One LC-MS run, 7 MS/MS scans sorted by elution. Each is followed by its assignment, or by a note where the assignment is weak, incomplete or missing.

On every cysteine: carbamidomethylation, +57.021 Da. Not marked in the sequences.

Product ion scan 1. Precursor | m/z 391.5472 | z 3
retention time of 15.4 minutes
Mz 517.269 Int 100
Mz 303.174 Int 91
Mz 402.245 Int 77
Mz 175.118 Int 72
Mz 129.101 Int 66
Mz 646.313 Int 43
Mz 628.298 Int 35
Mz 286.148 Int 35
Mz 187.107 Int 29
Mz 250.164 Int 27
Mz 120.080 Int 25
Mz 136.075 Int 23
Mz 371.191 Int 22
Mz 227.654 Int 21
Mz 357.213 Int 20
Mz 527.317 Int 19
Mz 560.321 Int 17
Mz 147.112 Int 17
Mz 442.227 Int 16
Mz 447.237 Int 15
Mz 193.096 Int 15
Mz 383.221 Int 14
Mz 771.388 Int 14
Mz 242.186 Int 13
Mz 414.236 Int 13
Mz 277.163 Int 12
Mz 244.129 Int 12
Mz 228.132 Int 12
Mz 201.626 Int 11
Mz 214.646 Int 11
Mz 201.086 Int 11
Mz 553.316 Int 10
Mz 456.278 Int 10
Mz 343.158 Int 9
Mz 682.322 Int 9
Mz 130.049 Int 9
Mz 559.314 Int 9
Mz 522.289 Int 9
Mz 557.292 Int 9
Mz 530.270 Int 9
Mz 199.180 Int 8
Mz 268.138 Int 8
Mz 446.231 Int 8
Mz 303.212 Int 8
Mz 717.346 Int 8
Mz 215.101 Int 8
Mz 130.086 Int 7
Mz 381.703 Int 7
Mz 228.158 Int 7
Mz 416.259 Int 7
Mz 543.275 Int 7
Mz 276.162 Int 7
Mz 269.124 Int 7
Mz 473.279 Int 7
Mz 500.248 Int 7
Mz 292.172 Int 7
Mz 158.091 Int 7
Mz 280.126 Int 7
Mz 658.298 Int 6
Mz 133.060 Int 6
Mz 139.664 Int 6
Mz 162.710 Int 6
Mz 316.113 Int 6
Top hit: not identified
Precursor neutral mass: 1171.620 Da

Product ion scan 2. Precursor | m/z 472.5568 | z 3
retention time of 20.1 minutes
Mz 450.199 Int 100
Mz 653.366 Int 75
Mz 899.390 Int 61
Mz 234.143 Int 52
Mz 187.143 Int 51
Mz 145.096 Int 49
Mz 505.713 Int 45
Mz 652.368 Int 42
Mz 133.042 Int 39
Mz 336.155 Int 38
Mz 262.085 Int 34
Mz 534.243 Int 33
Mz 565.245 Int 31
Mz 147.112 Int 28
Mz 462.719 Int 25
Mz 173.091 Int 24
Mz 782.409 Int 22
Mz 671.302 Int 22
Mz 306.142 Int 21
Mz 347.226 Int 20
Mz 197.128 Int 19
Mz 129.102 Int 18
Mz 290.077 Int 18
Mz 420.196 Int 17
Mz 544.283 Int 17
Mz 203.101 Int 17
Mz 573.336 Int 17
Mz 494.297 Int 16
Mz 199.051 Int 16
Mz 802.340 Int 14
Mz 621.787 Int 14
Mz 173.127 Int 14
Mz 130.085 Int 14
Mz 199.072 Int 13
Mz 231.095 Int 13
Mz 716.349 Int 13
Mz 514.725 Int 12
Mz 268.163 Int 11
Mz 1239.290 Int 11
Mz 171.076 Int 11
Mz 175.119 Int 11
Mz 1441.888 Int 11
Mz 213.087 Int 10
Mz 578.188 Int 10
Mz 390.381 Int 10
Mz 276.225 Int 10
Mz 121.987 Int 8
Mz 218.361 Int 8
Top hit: ATLTEPMHNGMGR isolated at M+1 - confident, 99%
PTMs: none; Bond coverage: 9 of 12; Precursor neutral mass: 1414.649 Da (M+1 peak)
Annotated peaks:
Mz 450.199 Int 100 y8^2
Mz 653.366 Int 75 n/a
Mz 899.390 Int 61 y8
Mz 234.143 Int 52 n/a
Mz 187.143 Int 51 n/a
Mz 145.096 Int 49 a2
Mz 505.713 Int 45 y9-H2O^2
Mz 652.368 Int 42 n/a
Mz 133.042 Int 39 n/a
Mz 336.155 Int 38 y6^2
Mz 262.085 Int 34 n/a
Mz 534.243 Int 33 y5
Mz 565.245 Int 31 y10^2
Mz 147.112 Int 28 n/a
Mz 462.719 Int 25 n/a
Mz 173.091 Int 24 b2
Mz 782.409 Int 22 n/a
Mz 671.302 Int 22 y6
Mz 306.142 Int 21 n/a
Mz 347.226 Int 20 n/a
Mz 197.128 Int 19 n/a
Mz 129.102 Int 18 n/a
Mz 290.077 Int 18 n/a
Mz 420.196 Int 17 y4
Mz 544.283 Int 17 n/a
Mz 203.101 Int 17 internal TE-CO
Mz 573.336 Int 17 n/a
Mz 494.297 Int 16 n/a
Mz 199.051 Int 16 n/a
Mz 802.340 Int 14 y7
Mz 621.787 Int 14 y11^2
Mz 173.127 Int 14 n/a
Mz 130.085 Int 14 n/a
Mz 199.072 Int 13 n/a
Mz 231.095 Int 13 internal TE
Mz 716.349 Int 13 n/a
Mz 514.725 Int 12 y9^2
Mz 268.163 Int 11 b3-H2O
Mz 1239.290 Int 11 n/a
Mz 171.076 Int 11 n/a
Mz 175.119 Int 11 y1
Mz 1441.888 Int 11 n/a
Mz 213.087 Int 10 internal TE-H2O
Mz 578.188 Int 10 n/a
Mz 390.381 Int 10 n/a
Mz 276.225 Int 10 n/a
Mz 121.987 Int 8 n/a
Mz 218.361 Int 8 n/a

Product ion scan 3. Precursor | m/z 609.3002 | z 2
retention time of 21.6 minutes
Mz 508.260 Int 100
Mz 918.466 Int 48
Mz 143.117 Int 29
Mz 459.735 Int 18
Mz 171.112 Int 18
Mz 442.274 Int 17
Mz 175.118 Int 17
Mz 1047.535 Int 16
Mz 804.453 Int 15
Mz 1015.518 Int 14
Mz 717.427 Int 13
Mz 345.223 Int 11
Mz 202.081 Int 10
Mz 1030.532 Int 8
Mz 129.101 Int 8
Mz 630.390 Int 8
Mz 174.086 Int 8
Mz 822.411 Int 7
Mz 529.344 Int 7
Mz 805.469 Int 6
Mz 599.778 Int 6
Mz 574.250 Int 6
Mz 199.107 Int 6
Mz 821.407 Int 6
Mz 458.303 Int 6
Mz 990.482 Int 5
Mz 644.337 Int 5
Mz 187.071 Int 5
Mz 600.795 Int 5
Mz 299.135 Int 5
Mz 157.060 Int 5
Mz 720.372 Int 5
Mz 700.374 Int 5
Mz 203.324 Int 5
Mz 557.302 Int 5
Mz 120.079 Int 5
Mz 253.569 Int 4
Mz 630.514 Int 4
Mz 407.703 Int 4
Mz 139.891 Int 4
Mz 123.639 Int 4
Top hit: NSPPTYDGPIR isolated at M+1 - confident, 99%
PTMs: none; Bond coverage: 7 of 10; Precursor neutral mass: 1216.586 Da (M+1 peak)
Annotated peaks:
Mz 508.260 Int 100 y9^2
Mz 918.466 Int 48 y8
Mz 143.117 Int 29 n/a
Mz 459.735 Int 18 y8^2
Mz 171.112 Int 18 internal PT-CO
Mz 442.274 Int 17 y4
Mz 175.118 Int 17 y1
Mz 1047.535 Int 16 n/a
Mz 804.453 Int 15 n/a
Mz 1015.518 Int 14 y9
Mz 717.427 Int 13 n/a
Mz 345.223 Int 11 n/a
Mz 202.081 Int 10 b2
Mz 1030.532 Int 8 n/a
Mz 129.101 Int 8 n/a
Mz 630.390 Int 8 n/a
Mz 174.086 Int 8 a2
Mz 822.411 Int 7 y7 13C
Mz 529.344 Int 7 n/a
Mz 805.469 Int 6 n/a
Mz 599.778 Int 6 n/a
Mz 574.250 Int 6 internal PPTYD
Mz 199.107 Int 6 internal PT
Mz 821.407 Int 6 y7
Mz 458.303 Int 6 n/a
Mz 990.482 Int 5 n/a
Mz 644.337 Int 5 n/a
Mz 187.071 Int 5 n/a
Mz 600.795 Int 5 n/a
Mz 299.135 Int 5 b3
Mz 157.060 Int 5 n/a
Mz 720.372 Int 5 y6
Mz 700.374 Int 5 n/a
Mz 203.324 Int 5 n/a
Mz 557.302 Int 5 y5
Mz 120.079 Int 5 n/a
Mz 253.569 Int 4 n/a
Mz 630.514 Int 4 n/a
Mz 407.703 Int 4 n/a
Mz 139.891 Int 4 n/a
Mz 123.639 Int 4 n/a

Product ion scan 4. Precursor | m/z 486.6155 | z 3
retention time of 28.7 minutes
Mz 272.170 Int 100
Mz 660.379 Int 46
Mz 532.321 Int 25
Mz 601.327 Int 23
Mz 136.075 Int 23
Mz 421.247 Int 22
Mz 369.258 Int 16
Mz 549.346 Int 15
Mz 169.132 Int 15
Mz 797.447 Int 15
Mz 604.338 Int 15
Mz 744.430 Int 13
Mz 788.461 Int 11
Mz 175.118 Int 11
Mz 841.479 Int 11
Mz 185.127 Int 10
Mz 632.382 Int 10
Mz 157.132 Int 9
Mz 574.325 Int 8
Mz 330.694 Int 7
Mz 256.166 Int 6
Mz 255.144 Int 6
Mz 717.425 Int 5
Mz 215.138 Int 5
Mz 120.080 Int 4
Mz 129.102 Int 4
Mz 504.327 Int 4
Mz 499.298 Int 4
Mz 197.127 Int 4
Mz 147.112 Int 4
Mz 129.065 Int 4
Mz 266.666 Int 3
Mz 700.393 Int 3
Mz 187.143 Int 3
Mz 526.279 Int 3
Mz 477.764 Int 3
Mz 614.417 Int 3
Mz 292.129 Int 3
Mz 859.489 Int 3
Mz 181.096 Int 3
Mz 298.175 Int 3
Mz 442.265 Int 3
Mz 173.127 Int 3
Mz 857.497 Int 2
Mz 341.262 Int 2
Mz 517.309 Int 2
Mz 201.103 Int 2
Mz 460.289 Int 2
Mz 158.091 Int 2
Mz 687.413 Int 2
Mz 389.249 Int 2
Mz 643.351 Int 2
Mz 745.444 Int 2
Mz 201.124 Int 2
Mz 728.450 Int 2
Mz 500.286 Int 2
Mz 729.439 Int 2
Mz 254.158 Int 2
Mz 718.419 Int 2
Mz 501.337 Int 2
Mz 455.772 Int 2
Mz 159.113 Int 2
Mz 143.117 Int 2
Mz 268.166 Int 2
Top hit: RVIYQPVTIDPR isolated at M+1 - confident, 99%
PTMs: none; Bond coverage: 7 of 11; Precursor neutral mass: 1456.825 Da (M+1 peak)
Annotated peaks:
Mz 272.170 Int 100 y2
Mz 660.379 Int 46 b5
Mz 532.321 Int 25 b4
Mz 601.327 Int 23 y5
Mz 136.075 Int 23 Y immonium
Mz 421.247 Int 22 n/a
Mz 369.258 Int 16 b3
Mz 549.346 Int 15 n/a
Mz 169.132 Int 15 internal PV-CO
Mz 797.447 Int 15 y7
Mz 604.338 Int 15 n/a
Mz 744.430 Int 13 n/a
Mz 788.461 Int 11 n/a
Mz 175.118 Int 11 y1
Mz 841.479 Int 11 n/a
Mz 185.127 Int 10 n/a
Mz 632.382 Int 10 a5
Mz 157.132 Int 9 n/a
Mz 574.325 Int 8 n/a
Mz 330.694 Int 7 b5^2
Mz 256.166 Int 6 n/a
Mz 255.144 Int 6 y2-NH3
Mz 717.425 Int 5 n/a
Mz 215.138 Int 5 internal TI
Mz 120.080 Int 4 b2-NH3^2
Mz 129.102 Int 4 n/a
Mz 504.327 Int 4 a4
Mz 499.298 Int 4 n/a
Mz 197.127 Int 4 internal PV
Mz 147.112 Int 4 n/a
Mz 129.065 Int 4 n/a
Mz 266.666 Int 3 b4^2
Mz 700.393 Int 3 y6
Mz 187.143 Int 3 internal TI-CO
Mz 526.279 Int 3 n/a
Mz 477.764 Int 3 n/a
Mz 614.417 Int 3 n/a
Mz 292.129 Int 3 internal YQ
Mz 859.489 Int 3 n/a
Mz 181.096 Int 3 n/a
Mz 298.175 Int 3 internal PVT
Mz 442.265 Int 3 n/a
Mz 173.127 Int 3 internal VT-CO
Mz 857.497 Int 2 n/a
Mz 341.262 Int 2 a3
Mz 517.309 Int 2 n/a
Mz 201.103 Int 2 n/a
Mz 460.289 Int 2 n/a
Mz 158.091 Int 2 y1-NH3
Mz 687.413 Int 2 n/a
Mz 389.249 Int 2 n/a
Mz 643.351 Int 2 b5-NH3
Mz 745.444 Int 2 n/a
Mz 201.124 Int 2 internal VT
Mz 728.450 Int 2 n/a
Mz 500.286 Int 2 n/a
Mz 729.439 Int 2 n/a
Mz 254.158 Int 2 y2-H2O
Mz 718.419 Int 2 n/a
Mz 501.337 Int 2 n/a
Mz 455.772 Int 2 n/a
Mz 159.113 Int 2 n/a
Mz 143.117 Int 2 n/a
Mz 268.166 Int 2 n/a

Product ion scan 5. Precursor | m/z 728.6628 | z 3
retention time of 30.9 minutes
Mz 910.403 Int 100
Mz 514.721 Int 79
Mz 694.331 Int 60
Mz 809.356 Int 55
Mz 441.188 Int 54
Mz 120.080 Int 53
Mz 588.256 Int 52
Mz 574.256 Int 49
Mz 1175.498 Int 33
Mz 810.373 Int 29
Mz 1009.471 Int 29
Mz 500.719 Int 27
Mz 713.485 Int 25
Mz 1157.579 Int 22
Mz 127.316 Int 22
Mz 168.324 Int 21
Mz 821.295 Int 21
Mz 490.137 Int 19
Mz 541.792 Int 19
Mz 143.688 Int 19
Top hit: IFHADHCFFVTN(+0.98)GTSTSNK - probable, 90%
PTMs: deamidation on N12; Bond coverage: 6 of 18; Precursor neutral mass: 2182.967 Da
Annotated peaks:
Mz 910.403 Int 100 y9
Mz 514.721 Int 79 b8^2
Mz 694.331 Int 60 y7
Mz 809.356 Int 55 y8
Mz 441.188 Int 54 b7^2
Mz 120.080 Int 53 F immonium
Mz 588.256 Int 52 b9^2
Mz 574.256 Int 49 n/a
Mz 1175.498 Int 33 b9
Mz 810.373 Int 29 n/a
Mz 1009.471 Int 29 y10
Mz 500.719 Int 27 n/a
Mz 713.485 Int 25 n/a
Mz 1157.579 Int 22 n/a
Mz 127.316 Int 22 n/a
Mz 168.324 Int 21 n/a
Mz 821.295 Int 21 n/a
Mz 490.137 Int 19 n/a
Mz 541.792 Int 19 n/a
Mz 143.688 Int 19 n/a

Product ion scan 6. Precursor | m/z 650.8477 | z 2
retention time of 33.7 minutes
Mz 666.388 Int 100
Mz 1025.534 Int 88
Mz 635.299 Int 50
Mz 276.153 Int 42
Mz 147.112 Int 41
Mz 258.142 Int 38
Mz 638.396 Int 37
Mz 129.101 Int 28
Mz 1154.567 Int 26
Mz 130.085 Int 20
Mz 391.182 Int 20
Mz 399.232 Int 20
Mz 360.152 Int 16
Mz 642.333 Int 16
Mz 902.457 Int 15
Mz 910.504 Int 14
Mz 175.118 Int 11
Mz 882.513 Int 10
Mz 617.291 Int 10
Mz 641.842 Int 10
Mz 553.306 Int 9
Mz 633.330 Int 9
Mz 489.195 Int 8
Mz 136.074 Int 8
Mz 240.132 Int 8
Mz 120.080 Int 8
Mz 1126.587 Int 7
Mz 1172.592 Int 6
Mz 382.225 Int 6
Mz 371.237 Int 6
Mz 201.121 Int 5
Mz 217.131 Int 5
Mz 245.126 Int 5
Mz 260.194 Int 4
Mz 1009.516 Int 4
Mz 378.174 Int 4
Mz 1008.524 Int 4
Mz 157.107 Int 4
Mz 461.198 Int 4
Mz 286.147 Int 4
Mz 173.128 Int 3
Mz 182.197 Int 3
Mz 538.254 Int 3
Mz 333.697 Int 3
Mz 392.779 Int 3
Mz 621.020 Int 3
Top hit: RELPGLPFDEK - confident, 99%
PTMs: none; Bond coverage: 8 of 10; Precursor neutral mass: 1299.681 Da
Annotated peaks:
Mz 666.388 Int 100 b6
Mz 1025.534 Int 88 b9
Mz 635.299 Int 50 y5
Mz 276.153 Int 42 y2
Mz 147.112 Int 41 y1
Mz 258.142 Int 38 y2-H2O
Mz 638.396 Int 37 a6
Mz 129.101 Int 28 y1-H2O
Mz 1154.567 Int 26 b10
Mz 130.085 Int 20 y1-NH3
Mz 391.182 Int 20 y3
Mz 399.232 Int 20 b3
Mz 360.152 Int 16 internal PFD
Mz 642.333 Int 16 prec-NH3^2
Mz 902.457 Int 15 y8
Mz 910.504 Int 14 b8
Mz 175.118 Int 11 n/a
Mz 882.513 Int 10 a8
Mz 617.291 Int 10 y5-H2O
Mz 641.842 Int 10 prec-H2O^2
Mz 553.306 Int 9 b5
Mz 633.330 Int 9 n/a
Mz 489.195 Int 8 internal PFDE
Mz 136.074 Int 8 n/a
Mz 240.132 Int 8 n/a
Mz 120.080 Int 8 F immonium
Mz 1126.587 Int 7 a10
Mz 1172.592 Int 6 n/a
Mz 382.225 Int 6 b7^2
Mz 371.237 Int 6 a3
Mz 201.121 Int 5 n/a
Mz 217.131 Int 5 internal PF-CO
Mz 245.126 Int 5 internal PF
Mz 260.194 Int 4 n/a
Mz 1009.516 Int 4 n/a
Mz 378.174 Int 4 n/a
Mz 1008.524 Int 4 n/a
Mz 157.107 Int 4 n/a
Mz 461.198 Int 4 n/a
Mz 286.147 Int 4 b2
Mz 173.128 Int 3 n/a
Mz 182.197 Int 3 n/a
Mz 538.254 Int 3 n/a
Mz 333.697 Int 3 b6^2
Mz 392.779 Int 3 n/a
Mz 621.020 Int 3 n/a

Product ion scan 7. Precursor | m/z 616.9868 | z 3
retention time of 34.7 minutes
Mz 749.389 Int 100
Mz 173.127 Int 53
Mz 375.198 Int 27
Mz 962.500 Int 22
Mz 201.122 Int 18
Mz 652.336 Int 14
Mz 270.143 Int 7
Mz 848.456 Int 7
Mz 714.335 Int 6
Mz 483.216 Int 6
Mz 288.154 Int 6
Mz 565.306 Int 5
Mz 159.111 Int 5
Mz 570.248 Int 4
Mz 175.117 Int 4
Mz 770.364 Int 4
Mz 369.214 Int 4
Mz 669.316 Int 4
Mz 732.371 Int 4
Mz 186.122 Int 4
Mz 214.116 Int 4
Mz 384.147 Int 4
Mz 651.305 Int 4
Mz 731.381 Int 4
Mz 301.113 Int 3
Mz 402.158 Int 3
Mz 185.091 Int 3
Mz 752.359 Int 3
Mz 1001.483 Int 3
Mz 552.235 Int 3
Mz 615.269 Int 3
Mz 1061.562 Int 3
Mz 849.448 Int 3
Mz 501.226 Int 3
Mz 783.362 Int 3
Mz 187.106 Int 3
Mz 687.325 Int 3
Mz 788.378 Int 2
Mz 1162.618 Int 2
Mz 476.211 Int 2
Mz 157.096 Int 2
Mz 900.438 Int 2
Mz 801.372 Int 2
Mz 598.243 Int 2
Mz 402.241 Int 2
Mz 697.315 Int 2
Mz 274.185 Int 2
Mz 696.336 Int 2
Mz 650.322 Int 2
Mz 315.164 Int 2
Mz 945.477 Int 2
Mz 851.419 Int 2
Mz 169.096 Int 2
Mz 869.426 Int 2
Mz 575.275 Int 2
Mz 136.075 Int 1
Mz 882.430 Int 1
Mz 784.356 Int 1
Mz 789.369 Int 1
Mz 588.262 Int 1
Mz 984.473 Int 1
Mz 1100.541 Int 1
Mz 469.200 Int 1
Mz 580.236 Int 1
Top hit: SISVN(+0.98)GQTVNVPSYQVR - probable, 90%; or SISVNGQ(+0.98)TVNVPSYQVR - unlikely, 5%
The peaks do not settle the modification site.
PTMs: deamidation on N5; Bond coverage: 12 of 16; Precursor neutral mass: 1847.939 Da
Annotated peaks, taking the likeliest candidate:
Mz 749.389 Int 100 y6
Mz 173.127 Int 53 a2
Mz 375.198 Int 27 y6^2
Mz 962.500 Int 22 y8
Mz 201.122 Int 18 b2
Mz 652.336 Int 14 y5
Mz 270.143 Int 7 b3-H2O
Mz 848.456 Int 7 y7
Mz 714.335 Int 6 n/a
Mz 483.216 Int 6 n/a
Mz 288.154 Int 6 b3
Mz 565.306 Int 5 y4
Mz 159.111 Int 5 internal SV-CO
Mz 570.248 Int 4 n/a
Mz 175.117 Int 4 y1
Mz 770.364 Int 4 b8-H2O
Mz 369.214 Int 4 b4-H2O
Mz 669.316 Int 4 b7-H2O
Mz 732.371 Int 4 n/a
Mz 186.122 Int 4 internal VN-CO
Mz 214.116 Int 4 internal VN
Mz 384.147 Int 4 n/a
Mz 651.305 Int 4 n/a
Mz 731.381 Int 4 y6-H2O
Mz 301.113 Int 3 internal N(+0.98)GQ
Mz 402.158 Int 3 internal N(+0.98)GQT
Mz 185.091 Int 3 internal PS
Mz 752.359 Int 3 n/a
Mz 1001.483 Int 3 b10
Mz 552.235 Int 3 n/a
Mz 615.269 Int 3 n/a
Mz 1061.562 Int 3 y9
Mz 849.448 Int 3 n/a
Mz 501.226 Int 3 n/a
Mz 783.362 Int 3 n/a
Mz 187.106 Int 3 internal SV
Mz 687.325 Int 3 b7
Mz 788.378 Int 2 b8
Mz 1162.618 Int 2 y10
Mz 476.211 Int 2 internal PSYQ
Mz 157.096 Int 2 internal PS-CO
Mz 900.438 Int 2 n/a
Mz 801.372 Int 2 n/a
Mz 598.243 Int 2 n/a
Mz 402.241 Int 2 y3
Mz 697.315 Int 2 n/a
Mz 274.185 Int 2 y2
Mz 696.336 Int 2 n/a
Mz 650.322 Int 2 n/a
Mz 315.164 Int 2 internal TVN
Mz 945.477 Int 2 y8-NH3
Mz 851.419 Int 2 n/a
Mz 169.096 Int 2 internal SV-H2O
Mz 869.426 Int 2 b9-H2O
Mz 575.275 Int 2 internal PSYQV
Mz 136.075 Int 1 Y immonium
Mz 882.430 Int 1 n/a
Mz 784.356 Int 1 n/a
Mz 789.369 Int 1 n/a
Mz 588.262 Int 1 n/a
Mz 984.473 Int 1 n/a
Mz 1100.541 Int 1 b11
Mz 469.200 Int 1 n/a
Mz 580.236 Int 1 n/a

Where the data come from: The protein sample was treated with trypsin for digestion. Setup: Orbitrap Exploris 480, HCD.